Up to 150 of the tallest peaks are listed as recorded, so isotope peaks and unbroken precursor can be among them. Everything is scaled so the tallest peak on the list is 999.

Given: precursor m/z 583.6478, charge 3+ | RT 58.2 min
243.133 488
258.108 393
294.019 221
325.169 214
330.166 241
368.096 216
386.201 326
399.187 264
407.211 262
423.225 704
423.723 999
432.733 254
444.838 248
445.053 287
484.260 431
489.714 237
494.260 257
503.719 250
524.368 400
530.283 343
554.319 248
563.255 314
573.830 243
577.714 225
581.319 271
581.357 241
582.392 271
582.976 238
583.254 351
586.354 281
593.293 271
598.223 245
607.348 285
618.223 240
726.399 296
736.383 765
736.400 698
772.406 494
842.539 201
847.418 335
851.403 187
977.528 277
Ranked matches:
  TLDSLLELQEALFEK: 99%
Modifications: none | Elemental formula: C79H129N17O27 | Calculated monoisotopic mass: 1747.9244 Da | Precursor mass error: -1.6 ppm | Matched intensity: 35%
Interpreted peaks:
- y7-H2O(2+), 423.723
- y6, 736.383
- y3, 423.225
- b7, 772.406
- b5, 530.283
- y7-NH3, 847.418
- y5, 607.348
- y8, 977.528
- b4-H2O, 399.187
- y7(2+), 432.733
- b3, 330.166

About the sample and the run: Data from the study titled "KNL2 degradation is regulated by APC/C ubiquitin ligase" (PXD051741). Origin (species): Arabidopsis thaliana. Recorded for this sample: extract: IgG bead affinity purification, in-gel tryptic digest. Proteolysis: trypsin. Instrument = maXis.